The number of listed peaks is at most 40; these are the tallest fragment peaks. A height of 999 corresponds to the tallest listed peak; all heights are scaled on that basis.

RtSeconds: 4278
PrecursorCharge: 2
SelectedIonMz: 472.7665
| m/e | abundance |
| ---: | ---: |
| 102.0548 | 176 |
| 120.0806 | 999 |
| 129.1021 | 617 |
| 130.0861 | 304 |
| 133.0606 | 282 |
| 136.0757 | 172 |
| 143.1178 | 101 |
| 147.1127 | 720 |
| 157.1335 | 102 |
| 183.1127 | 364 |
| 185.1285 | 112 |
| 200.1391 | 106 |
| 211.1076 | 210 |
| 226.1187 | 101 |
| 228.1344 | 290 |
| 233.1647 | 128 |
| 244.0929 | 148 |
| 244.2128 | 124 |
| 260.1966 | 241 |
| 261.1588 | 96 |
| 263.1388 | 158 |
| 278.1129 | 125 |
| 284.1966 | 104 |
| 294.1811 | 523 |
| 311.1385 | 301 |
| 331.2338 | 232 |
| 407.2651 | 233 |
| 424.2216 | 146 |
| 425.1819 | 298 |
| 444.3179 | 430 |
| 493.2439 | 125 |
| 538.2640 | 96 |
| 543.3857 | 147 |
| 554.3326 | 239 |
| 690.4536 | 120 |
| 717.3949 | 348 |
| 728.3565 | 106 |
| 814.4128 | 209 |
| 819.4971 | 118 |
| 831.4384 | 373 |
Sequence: LNYFLFK
Reliability: 0.99
Other possibilities: none
Formula: C49H69N9O10 | Calculated mass: 943.5167 Da | Explained intensity: 67% | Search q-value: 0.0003 | Source protein: Uncharacterized protein (EHI_155650, C4LWB6) | Residues: 375-381 | Observed mass: 943.518 Da | Residues the ladder does not order: none
Marked peaks:
- immonium F, 120.0806
- y1, 147.1127
- y1-H2O, 129.1021
- y2, 294.1811
- y6, 831.4384
- y5, 717.3949
- y1-NH3, 130.0861
- internal YF, 311.1385
- internal NYF, 425.1819
- b2, 228.1344
- y4, 554.3326
- y3, 407.2651
- b2-NH3, 211.1076
- y6-NH3, 814.4128
- immonium Y, 136.0757
- internal YFL, 424.2216
- internal FL-CO, 233.1647
- internal NY, 278.1129
- a2, 200.1391
- b4, 538.2640
- internal FL, 261.1588
Likely co-fragmented peptide: DQNKLEFVLALK [z=3] - b2 244.0929, y2 260.1966, y3 331.2338, y4 444.3179, y5 543.3857, y6 690.4536, b6 728.3565, y7 819.4971

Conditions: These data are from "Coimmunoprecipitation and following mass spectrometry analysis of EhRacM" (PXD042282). The biological source of the sample is Entamoeba histolytica HM-1:IMSS. Recorded for this sample: strain: HM-1:IMSS; material: trophozoites; genotype: empty vector (pEhEx-HA mock); treatment: DSP crosslinking; medium: BIS medium; extract: anti-HA co-immunoprecipitation eluate. Cleaved with trypsin. The mass spectrometer used for acquisition was Orbitrap Fusion Lumos.